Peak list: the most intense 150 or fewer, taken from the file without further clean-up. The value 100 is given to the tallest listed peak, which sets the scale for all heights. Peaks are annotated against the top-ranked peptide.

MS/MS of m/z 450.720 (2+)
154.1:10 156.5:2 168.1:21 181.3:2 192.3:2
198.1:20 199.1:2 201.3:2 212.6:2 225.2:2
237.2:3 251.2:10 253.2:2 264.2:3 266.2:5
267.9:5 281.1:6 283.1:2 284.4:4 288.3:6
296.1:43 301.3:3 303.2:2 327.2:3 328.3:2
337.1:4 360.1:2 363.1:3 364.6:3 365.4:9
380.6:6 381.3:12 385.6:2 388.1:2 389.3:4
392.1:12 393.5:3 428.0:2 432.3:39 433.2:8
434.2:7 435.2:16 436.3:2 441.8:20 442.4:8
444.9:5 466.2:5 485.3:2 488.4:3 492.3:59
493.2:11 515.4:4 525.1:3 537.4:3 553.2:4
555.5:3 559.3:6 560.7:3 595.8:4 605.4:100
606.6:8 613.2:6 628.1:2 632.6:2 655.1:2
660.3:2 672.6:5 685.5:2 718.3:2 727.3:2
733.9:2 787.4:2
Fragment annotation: y2 +LR = 288.3 | y3 +F = 435.2 | y4 +G = 492.3 | y5 +L = 605.4 | y5++ = 303.2 | b3 +S(+79.97)GA = 296.1 | b5 +LG = 466.2 | b3-H3PO4 = 198.1 | b6-H3PO4 = 515.4 | precursor-H2O++ = 441.8 | y3 M+1 = 436.3 | y4 M+1 = 493.2
Peptide call: S(+79.97)GALGFLR
ID confidence: 0.99
Calculated mass: 899.4266 Da
Intensity explained: 50%
Bond coverage: 4 of 7
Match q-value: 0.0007
Neutral mass: 899.425 Da
Order not shown by the fragments: S1-A3, L7-R8

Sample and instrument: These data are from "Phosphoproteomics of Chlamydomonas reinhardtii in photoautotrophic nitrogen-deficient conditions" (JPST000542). Sample conditions: organism: Chlamydomonas reinhardtii; material: cells; genotype: wild type; medium: photoautotrophic, nitrogen-deficient, air with 5% CO2. The proteins were cleaved with trypsin. MS used: LTQ Orbitrap. Fragments were measured at unit resolution, so match them within 0.5 m/z.